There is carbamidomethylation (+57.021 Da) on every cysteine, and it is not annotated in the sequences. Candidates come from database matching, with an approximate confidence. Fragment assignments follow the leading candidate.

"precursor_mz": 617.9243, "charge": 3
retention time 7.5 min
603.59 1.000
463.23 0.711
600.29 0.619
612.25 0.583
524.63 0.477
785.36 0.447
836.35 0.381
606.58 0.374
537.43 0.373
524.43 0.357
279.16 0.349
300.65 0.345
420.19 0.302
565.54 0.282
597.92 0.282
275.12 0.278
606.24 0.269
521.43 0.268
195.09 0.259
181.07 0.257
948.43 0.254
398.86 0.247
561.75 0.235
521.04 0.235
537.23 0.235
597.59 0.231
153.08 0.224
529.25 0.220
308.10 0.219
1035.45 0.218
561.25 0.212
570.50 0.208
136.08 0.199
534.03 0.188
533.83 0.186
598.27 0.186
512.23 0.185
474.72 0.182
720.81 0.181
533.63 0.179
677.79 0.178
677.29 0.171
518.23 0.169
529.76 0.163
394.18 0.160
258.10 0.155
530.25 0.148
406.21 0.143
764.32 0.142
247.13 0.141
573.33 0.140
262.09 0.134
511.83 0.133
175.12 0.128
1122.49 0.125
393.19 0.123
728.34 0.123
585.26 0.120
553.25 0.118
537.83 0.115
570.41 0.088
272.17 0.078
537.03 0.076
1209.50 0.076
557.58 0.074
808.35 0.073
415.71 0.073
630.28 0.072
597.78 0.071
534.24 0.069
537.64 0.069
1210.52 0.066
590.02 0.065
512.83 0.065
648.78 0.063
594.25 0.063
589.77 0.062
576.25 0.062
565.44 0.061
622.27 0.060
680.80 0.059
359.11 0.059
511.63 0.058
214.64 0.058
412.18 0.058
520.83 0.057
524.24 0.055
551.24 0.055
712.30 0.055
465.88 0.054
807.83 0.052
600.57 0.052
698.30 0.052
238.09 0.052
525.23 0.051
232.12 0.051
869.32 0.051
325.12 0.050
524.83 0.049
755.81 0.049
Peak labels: y1 175.12, y4 406.21, y5 463.23, y5 2+ 232.12, y6 600.29, y6 2+ 300.65, y7 728.34, y8 785.36, y8 2+ 393.19, y9 948.43, y9 2+ 474.72, y10 1035.45, y10 2+ 518.23, y11 1122.49, y11 2+ 561.75, y13 2+ 648.78, y14 2+ 677.29, y15 2+ 720.81, y16 2+ 764.32, y17 2+ 807.83, y18 2+ 836.35, b1 181.07, b2 238.09, y15-NH3 2+ 712.30, y16-NH3 2+ 755.81, a1 153.08, prec-NH3 3+ 612.25, imm Y 136.08, y14 2+ iso1 677.79
Best candidate: [Carbamyl]-HGSSSGSSSSYGQHGSGSR (0.99)
Modifications: carbamylation on the N-terminus
Formula: C70H106N28O32
Calculated mass: 1850.7528 Da
Mass error: -0.9 ppm
Matched intensity: 36%
Species: Homo sapiens
Order not shown by the fragments: S16-S18

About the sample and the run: Material from Homo sapiens was analysed. Acquired with HCD fragmentation.